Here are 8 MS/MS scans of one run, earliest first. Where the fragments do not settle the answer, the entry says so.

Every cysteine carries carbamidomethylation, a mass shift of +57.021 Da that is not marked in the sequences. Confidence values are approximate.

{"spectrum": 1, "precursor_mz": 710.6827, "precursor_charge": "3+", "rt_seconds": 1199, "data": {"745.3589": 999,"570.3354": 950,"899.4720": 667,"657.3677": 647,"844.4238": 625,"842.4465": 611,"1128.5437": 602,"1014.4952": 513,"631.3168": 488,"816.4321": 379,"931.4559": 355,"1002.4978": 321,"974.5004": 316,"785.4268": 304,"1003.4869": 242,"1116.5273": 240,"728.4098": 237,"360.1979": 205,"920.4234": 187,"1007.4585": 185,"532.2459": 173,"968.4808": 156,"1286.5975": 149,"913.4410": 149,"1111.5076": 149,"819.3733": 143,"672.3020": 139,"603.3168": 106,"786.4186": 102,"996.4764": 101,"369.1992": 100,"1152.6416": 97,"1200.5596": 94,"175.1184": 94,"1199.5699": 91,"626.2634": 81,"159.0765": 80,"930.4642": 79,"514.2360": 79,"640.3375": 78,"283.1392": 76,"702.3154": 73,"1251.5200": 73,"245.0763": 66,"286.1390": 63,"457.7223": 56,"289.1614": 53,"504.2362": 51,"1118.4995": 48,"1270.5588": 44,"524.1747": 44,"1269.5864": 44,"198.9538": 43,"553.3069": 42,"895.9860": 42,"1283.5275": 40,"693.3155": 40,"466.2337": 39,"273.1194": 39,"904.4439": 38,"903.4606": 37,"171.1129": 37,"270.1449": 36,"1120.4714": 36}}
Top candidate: RSNSSVNVSANN(+0.98)GGGASPIANR
Chance of being right: 99%
Matched peaks: {"175.1184": "y(1)", "289.1614": "y(2)", "360.1979": "y(3)", "570.3354": "y(5)", "657.3677": "y(6)", "728.4098": "y(7)", "785.4268": "y(8)", "842.4465": "y(9)", "899.4720": "y(10)", "1014.4952": "y(11)", "1128.5437": "y(12)", "1199.5699": "y(13)", "1286.5975": "y(14)", "532.2459": "b(5)", "631.3168": "b(6)", "745.3589": "b(7)", "844.4238": "b(8)", "931.4559": "b(9)", "466.2337": "b(9)++", "1002.4978": "b(10)", "1116.5273": "b(11)", "553.3069": "y(5)-NH3", "640.3375": "y(6)-NH3", "996.4764": "y(11)-H2O", "1111.5076": "y(12)-NH3", "1269.5864": "y(14)-NH3", "514.2360": "b(5)-H2O", "913.4410": "b(9)-H2O", "457.7223": "b(9)-NH3++", "1270.5588": "b(13)-H2O", "603.3168": "a(6)", "816.4321": "a(8)", "903.4606": "a(9)", "974.5004": "a(10)", "159.0765": "int. SA", "273.1194": "int. SAN"}

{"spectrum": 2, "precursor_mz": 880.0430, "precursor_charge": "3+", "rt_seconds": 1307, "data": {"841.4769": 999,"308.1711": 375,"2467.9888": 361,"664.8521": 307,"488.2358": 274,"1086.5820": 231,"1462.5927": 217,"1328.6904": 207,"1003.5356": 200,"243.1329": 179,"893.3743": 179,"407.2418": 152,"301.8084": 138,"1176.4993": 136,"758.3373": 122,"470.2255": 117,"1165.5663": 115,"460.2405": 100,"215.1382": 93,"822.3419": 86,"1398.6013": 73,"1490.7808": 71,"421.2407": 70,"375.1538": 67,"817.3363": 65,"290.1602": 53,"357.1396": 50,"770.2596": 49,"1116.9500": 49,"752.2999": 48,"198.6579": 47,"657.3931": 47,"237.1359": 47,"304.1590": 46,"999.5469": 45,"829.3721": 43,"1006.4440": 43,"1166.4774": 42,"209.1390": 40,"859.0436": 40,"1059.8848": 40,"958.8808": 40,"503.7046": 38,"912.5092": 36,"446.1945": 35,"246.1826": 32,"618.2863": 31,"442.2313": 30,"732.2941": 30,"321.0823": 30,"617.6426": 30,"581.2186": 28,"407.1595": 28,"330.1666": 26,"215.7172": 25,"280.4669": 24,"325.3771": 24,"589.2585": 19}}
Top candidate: AVHVNSN(+0.98)GSGHDPDDELAGM(+15.99)NAEER
Chance of being right: 60%
Close rivals: AVHVN(+0.98)SNGSGHDPDDELAGM(+15.99)NAEER (prob. 10%)
The doubt is over which residue is modified.
Matched peaks (best match): {"304.1590": "y(2)", "618.2863": "y(5)", "822.3419": "y(7)", "893.3743": "y(8)", "1006.4440": "y(9)", "1462.5927": "y(13)", "2467.9888": "y(23)", "308.1711": "b(3)", "407.2418": "b(4)", "1176.4993": "b(12)", "752.2999": "b(15)++", "758.3373": "y(7)-CH4SO", "829.3721": "y(8)-CH4SO", "1398.6013": "y(13)-CH4SO", "290.1602": "b(3)-H2O"}

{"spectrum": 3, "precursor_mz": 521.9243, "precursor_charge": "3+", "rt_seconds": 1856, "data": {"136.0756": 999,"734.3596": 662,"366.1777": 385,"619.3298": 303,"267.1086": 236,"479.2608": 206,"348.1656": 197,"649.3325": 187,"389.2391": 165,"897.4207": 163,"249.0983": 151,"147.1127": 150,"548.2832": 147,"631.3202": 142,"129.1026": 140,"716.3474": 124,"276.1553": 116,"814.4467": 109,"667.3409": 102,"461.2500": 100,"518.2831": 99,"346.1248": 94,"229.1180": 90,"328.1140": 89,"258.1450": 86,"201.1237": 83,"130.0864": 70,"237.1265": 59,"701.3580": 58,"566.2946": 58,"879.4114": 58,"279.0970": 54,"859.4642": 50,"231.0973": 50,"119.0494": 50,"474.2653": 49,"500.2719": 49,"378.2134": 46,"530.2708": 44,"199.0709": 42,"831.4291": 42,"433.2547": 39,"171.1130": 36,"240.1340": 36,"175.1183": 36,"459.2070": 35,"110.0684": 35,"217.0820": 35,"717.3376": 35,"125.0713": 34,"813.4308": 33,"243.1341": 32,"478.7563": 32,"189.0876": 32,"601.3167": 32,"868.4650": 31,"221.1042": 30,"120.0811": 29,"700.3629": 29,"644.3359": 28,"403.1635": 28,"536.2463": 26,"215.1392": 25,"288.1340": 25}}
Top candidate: EHVLSTYN(+0.98)TELEK
Chance of being right: 99%
Matched peaks: {"147.1127": "y(1)", "276.1553": "y(2)", "389.2391": "y(3)", "518.2831": "y(4)", "619.3298": "y(5)", "734.3596": "y(6)", "897.4207": "y(7)", "649.3325": "y(11)++", "267.1086": "b(2)", "366.1777": "b(3)", "479.2608": "b(4)", "240.1340": "b(4)++", "566.2946": "b(5)", "667.3409": "b(6)", "129.1026": "y(1)-H2O", "130.0864": "y(1)-NH3", "258.1450": "y(2)-H2O", "500.2719": "y(4)-H2O", "601.3167": "y(5)-H2O", "716.3474": "y(6)-H2O", "879.4114": "y(7)-H2O", "249.0983": "b(2)-H2O", "348.1656": "b(3)-H2O", "461.2500": "b(4)-H2O", "548.2832": "b(5)-H2O", "189.0876": "int. ST", "199.0709": "int. N(+0.98)T-H2O", "201.1237": "int. LS", "215.1392": "int. EL-CO", "217.0820": "int. N(+0.98)T", "231.0973": "int. TE", "243.1341": "int. EL", "279.0970": "int. YN(+0.98)", "328.1140": "int. N(+0.98)TE-H2O", "346.1248": "int. N(+0.98)TE", "459.2070": "int. N(+0.98)TEL", "136.0756": "imm. Y"}

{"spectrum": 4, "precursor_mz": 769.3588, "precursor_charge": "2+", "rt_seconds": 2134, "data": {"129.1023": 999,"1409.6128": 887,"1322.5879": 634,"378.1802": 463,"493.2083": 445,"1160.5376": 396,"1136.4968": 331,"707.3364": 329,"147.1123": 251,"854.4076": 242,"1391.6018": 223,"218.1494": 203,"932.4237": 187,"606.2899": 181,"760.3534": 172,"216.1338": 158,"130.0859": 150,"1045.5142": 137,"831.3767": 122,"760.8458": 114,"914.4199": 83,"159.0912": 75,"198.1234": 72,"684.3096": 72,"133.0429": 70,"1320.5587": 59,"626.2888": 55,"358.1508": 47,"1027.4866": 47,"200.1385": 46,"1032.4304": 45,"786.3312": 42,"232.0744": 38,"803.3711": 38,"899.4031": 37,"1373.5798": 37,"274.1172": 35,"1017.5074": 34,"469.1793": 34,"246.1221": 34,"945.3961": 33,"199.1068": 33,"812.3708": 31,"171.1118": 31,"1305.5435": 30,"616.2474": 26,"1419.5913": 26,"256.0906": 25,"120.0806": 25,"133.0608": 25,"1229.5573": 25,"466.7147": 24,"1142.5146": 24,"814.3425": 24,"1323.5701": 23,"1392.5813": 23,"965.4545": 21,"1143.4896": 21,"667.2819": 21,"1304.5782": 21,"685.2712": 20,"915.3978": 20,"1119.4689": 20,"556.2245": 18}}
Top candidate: KSWN(-17.03)GQFTIDCAK
Chance of being right: 55%
Close rivals: KSWNGQ(-17.03)FTIDCAK (prob. 15%)
The doubt is over which residue is modified.
Matched peaks (best match): {"147.1123": "y(1)", "218.1494": "y(2)", "378.1802": "y(3)", "493.2083": "y(4)", "606.2899": "y(5)", "707.3364": "y(6)", "854.4076": "y(7)", "1136.4968": "y(10)", "1322.5879": "y(11)", "1409.6128": "y(12)", "216.1338": "b(2)", "684.3096": "b(6)", "831.3767": "b(7)", "932.4237": "b(8)", "466.7147": "b(8)++", "1045.5142": "b(9)", "1160.5376": "b(10)", "1320.5587": "b(11)", "1391.6018": "b(12)", "129.1023": "y(1)-H2O", "130.0859": "y(1)-NH3", "200.1385": "y(2)-H2O", "1119.4689": "y(10)-NH3", "1304.5782": "y(11)-H2O", "1305.5435": "y(11)-NH3", "1392.5813": "y(12)-NH3", "198.1234": "b(2)-H2O", "199.1068": "b(2)-NH3", "667.2819": "b(6)-NH3", "814.3425": "b(7)-NH3", "914.4199": "b(8)-H2O", "915.3978": "b(8)-NH3", "1142.5146": "b(10)-H2O", "1373.5798": "b(12)-H2O", "1017.5074": "a(9)", "760.3534": "p-H2O++", "760.8458": "p-NH3++", "232.0744": "int. CA", "246.1221": "int. SW-CO", "274.1172": "int. SW", "469.1793": "int. WN(-17.03)GQ", "120.0806": "imm. F", "133.0429": "imm. C(cam)", "159.0912": "imm. W"}

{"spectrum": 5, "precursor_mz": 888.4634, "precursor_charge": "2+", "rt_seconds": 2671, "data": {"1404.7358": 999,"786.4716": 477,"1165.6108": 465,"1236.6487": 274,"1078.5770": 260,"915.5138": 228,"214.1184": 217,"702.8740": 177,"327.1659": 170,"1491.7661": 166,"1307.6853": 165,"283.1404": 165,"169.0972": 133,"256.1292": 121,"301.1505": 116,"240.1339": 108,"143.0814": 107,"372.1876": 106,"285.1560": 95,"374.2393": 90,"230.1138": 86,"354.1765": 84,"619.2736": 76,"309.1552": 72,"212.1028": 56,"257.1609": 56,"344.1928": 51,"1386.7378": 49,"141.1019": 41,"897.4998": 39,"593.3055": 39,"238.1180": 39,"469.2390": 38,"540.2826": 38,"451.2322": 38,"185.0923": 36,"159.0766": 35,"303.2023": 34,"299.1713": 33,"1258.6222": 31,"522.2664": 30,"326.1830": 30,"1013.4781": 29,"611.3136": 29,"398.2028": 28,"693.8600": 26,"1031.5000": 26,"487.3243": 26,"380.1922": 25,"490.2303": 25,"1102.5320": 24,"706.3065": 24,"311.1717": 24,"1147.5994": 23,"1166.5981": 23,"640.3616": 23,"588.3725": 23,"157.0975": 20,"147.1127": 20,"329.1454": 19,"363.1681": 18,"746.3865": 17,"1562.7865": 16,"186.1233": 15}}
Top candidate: AAAASPAASYEPTTIAGVK
Chance of being right: 99%
Matched peaks: {"147.1127": "y(1)", "303.2023": "y(3)", "374.2393": "y(4)", "487.3243": "y(5)", "588.3725": "y(6)", "786.4716": "y(8)", "915.5138": "y(9)", "1078.5770": "y(10)", "1165.6108": "y(11)", "1236.6487": "y(12)", "1307.6853": "y(13)", "1404.7358": "y(14)", "702.8740": "y(14)++", "1491.7661": "y(15)", "746.3865": "y(15)++", "143.0814": "b(2)", "214.1184": "b(3)", "285.1560": "b(4)", "372.1876": "b(5)", "469.2390": "b(6)", "540.2826": "b(7)", "611.3136": "b(8)", "897.4998": "y(9)-H2O", "1147.5994": "y(11)-H2O", "1386.7378": "y(14)-H2O", "693.8600": "y(14)-H2O++", "354.1765": "b(5)-H2O", "451.2322": "b(6)-H2O", "522.2664": "b(7)-H2O", "593.3055": "b(8)-H2O", "186.1233": "a(3)", "257.1609": "a(4)", "344.1928": "a(5)", "141.1019": "int. PA-CO", "157.0975": "int. GV", "159.0766": "int. AS", "169.0972": "int. PA", "185.0923": "int. SP", "212.1028": "int. AAS-H2O", "230.1138": "int. AAS", "238.1180": "int. ASP-H2O", "240.1339": "int. PAA", "256.1292": "int. ASP", "301.1505": "int. AAAS", "327.1659": "int. AASP", "490.2303": "int. PAASY", "619.2736": "int. PAASYE"}

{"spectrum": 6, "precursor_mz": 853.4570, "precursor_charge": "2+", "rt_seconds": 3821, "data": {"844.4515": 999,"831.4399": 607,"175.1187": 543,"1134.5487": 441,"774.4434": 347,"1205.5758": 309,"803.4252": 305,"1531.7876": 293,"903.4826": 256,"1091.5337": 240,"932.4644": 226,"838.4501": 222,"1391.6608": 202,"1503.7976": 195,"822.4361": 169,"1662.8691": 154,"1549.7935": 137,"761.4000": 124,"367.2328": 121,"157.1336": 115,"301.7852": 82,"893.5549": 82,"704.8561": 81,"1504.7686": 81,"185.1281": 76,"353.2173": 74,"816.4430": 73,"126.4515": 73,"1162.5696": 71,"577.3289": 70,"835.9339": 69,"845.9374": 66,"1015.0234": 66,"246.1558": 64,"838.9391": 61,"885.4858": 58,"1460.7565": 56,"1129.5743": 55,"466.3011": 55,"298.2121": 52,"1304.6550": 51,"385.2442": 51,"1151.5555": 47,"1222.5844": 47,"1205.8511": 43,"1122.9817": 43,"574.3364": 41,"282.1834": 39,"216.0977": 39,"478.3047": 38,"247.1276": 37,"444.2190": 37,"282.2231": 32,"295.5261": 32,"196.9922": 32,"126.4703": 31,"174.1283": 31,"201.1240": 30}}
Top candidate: ALISVAPEETVLSQAR + a sodium ion in place of a proton (+21.982 Da) (site open)
Chance of being right: 90%
Matched peaks: {"175.1187": "y(1)", "246.1558": "y(2)", "574.3364": "y(5)", "774.4434": "y(7)", "903.4826": "y(8)", "1151.5555": "y(10)", "1222.5844": "y(11)", "704.8561": "y(13)++", "761.4000": "y(14)++", "185.1281": "b(2)", "298.2121": "b(3)", "385.2442": "b(4)", "803.4252": "b(8)", "932.4644": "b(9)", "1460.7565": "b(14)", "1531.7876": "b(15)", "444.2190": "y(4)-NH3", "885.4858": "y(8)-H2O", "1134.5487": "y(10)-NH3", "1205.5758": "y(11)-NH3", "1304.6550": "y(12)-NH3", "1391.6608": "y(13)-NH3", "1503.7976": "y(14)-H2O", "1504.7686": "y(14)-NH3", "367.2328": "b(4)-H2O", "466.3011": "b(5)-H2O", "157.1336": "a(2)", "844.4515": "p-H2O++", "201.1240": "int. IS", "216.0977": "int. SQ"}

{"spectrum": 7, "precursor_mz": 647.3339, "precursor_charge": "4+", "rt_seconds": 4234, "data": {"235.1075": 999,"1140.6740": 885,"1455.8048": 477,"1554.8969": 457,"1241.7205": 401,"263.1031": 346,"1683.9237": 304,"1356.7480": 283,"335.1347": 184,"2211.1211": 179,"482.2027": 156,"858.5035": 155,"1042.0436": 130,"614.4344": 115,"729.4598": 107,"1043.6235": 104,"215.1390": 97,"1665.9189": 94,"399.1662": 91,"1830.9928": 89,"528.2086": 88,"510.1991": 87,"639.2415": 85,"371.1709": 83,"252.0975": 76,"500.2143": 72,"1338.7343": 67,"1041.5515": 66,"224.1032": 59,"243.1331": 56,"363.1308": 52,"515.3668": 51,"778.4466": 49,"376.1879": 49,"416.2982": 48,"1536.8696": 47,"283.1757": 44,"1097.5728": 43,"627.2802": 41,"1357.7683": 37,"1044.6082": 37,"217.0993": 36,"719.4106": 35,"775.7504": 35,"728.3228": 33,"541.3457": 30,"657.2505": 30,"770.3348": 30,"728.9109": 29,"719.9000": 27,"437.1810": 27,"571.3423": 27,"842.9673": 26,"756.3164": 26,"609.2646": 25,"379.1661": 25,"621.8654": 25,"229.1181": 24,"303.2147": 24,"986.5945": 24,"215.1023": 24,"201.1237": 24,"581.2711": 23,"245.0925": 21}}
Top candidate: DFLEN(-17.03)GPFEVVDTPGKEDVVLKR
Chance of being right: 70%
Matched peaks: {"303.2147": "y(2)", "416.2982": "y(3)", "515.3668": "y(4)", "614.4344": "y(5)", "729.4598": "y(6)", "858.5035": "y(7)", "986.5945": "y(8)", "1043.6235": "y(9)", "1140.6740": "y(10)", "1241.7205": "y(11)", "1356.7480": "y(12)", "1455.8048": "y(13)", "1554.8969": "y(14)", "1683.9237": "y(15)", "1830.9928": "y(16)", "1041.5515": "y(19)++", "2211.1211": "y(20)", "263.1031": "b(2)", "376.1879": "b(3)", "756.3164": "b(7)", "1338.7343": "y(12)-H2O", "719.4106": "y(13)-H2O++", "719.9000": "y(13)-NH3++", "1536.8696": "y(14)-H2O", "1665.9189": "y(15)-H2O", "245.0925": "b(2)-H2O", "235.1075": "a(2)", "728.3228": "a(7)", "201.1237": "int. EV-CO", "215.1023": "int. VD", "215.1390": "int. LE-CO", "229.1181": "int. EV", "243.1331": "int. LE", "252.0975": "int. N(-17.03)GP", "283.1757": "int. PGK", "399.1662": "int. N(-17.03)GPF"}

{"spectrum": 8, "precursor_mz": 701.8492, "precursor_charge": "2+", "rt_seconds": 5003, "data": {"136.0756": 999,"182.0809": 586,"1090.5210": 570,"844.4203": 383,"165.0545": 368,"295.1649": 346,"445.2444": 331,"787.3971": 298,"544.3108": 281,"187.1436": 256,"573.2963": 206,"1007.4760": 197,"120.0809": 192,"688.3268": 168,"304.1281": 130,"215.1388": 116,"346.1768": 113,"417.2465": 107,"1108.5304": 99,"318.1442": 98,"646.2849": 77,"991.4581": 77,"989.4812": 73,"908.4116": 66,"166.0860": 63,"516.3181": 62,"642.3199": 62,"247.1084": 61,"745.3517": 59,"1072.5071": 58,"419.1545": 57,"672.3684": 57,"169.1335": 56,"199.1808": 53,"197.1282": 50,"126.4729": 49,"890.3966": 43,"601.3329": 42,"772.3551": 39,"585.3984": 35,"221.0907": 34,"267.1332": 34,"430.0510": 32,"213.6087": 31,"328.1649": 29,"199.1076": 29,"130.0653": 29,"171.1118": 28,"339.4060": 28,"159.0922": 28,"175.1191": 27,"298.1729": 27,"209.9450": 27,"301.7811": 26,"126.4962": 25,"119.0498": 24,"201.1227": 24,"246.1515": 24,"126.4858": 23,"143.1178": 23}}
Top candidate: VPTFVGADGYTLY
Chance of being right: 98%
Matched peaks: {"182.0809": "y(1)", "295.1649": "y(2)", "197.1282": "b(2)", "298.1729": "b(3)", "445.2444": "b(4)", "544.3108": "b(5)", "601.3329": "b(6)", "672.3684": "b(7)", "787.3971": "b(8)", "844.4203": "b(9)", "1007.4760": "b(10)", "1108.5304": "b(11)", "1090.5210": "b(11)-H2O", "169.1335": "a(2)", "417.2465": "a(4)", "516.3181": "a(5)", "171.1118": "int. PT-CO", "187.1436": "int. TL-CO", "199.1076": "int. PT", "215.1388": "int. TL", "221.0907": "int. GY", "328.1649": "int. PTF-H2O", "346.1768": "int. PTF", "120.0809": "imm. F", "136.0756": "imm. Y"}

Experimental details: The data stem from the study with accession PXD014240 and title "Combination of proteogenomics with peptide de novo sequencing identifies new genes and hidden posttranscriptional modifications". This one is from Sordaria macrospora. Conditions of this sample: strain: R19027 (wild type); genotype: wild type; genome: PRJNA391581; material: mycelium; time: 7 days; medium: BMM liquid medium; method: trypsin digestion, pH 8. Peptides were produced with trypsin as the protease.